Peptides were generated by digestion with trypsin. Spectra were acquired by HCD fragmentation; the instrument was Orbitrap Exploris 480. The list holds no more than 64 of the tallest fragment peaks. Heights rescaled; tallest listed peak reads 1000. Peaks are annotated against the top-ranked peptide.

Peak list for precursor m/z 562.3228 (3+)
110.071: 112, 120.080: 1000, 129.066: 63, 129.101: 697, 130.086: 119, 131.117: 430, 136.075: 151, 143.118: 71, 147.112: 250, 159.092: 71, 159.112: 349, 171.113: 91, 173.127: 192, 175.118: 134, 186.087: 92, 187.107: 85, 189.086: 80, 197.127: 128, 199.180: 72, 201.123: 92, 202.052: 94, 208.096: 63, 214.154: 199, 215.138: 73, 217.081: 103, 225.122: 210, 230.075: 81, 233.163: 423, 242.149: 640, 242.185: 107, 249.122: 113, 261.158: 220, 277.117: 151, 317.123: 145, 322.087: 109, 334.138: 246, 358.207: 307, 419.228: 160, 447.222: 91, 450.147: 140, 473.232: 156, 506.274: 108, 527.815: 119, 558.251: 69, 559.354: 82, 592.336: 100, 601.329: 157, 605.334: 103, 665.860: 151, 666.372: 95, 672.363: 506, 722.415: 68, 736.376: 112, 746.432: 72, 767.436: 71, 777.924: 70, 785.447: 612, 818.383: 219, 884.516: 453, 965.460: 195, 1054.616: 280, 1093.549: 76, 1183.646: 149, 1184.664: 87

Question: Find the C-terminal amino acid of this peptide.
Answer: Lysine (K)

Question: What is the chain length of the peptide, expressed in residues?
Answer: Residue count: 16.

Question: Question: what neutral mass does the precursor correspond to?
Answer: The value is 1683.947 Da, the product of (m/z − 1.00728) and 3.

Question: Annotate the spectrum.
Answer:
147.112: y(1) +K
358.207: y(4) +GPG
473.232: y(5) +D
601.329: y(6) +K
672.363: y(7) +A
785.447: y(8) +I
884.516: y(9) +V
1054.616: y(11) +GL
527.815: y(11)^2
592.336: y(12)^2 +E
722.415: y(14)^2 +IF
242.149: b(2) +IQ
129.101: y(1)-H2O
130.086: y(1)-NH3
187.107: y(2)-NH3
767.436: y(8)-H2O
777.924: y(15)-NH3^2
225.122: b(2)-NH3
214.154: a(2)
143.118: int(GL-CO)
171.113: int(GL)
233.163: int(IF-CO)
249.122: int(FE-CO)
261.158: int(IF)
277.117: int(FE)
334.138: int(FEG)
447.222: int(IFEG)
120.080: immonium F

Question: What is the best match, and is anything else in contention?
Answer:
  IQIFEGLVIAKDGPGK, probability 99%

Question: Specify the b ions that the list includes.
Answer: b2.

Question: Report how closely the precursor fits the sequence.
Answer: m/z (calc) = 562.3259; error = -5.6 ppm.

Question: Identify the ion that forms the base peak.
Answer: Peak m/z 120.080 -> immonium F: the immonium ion of phenylalanine.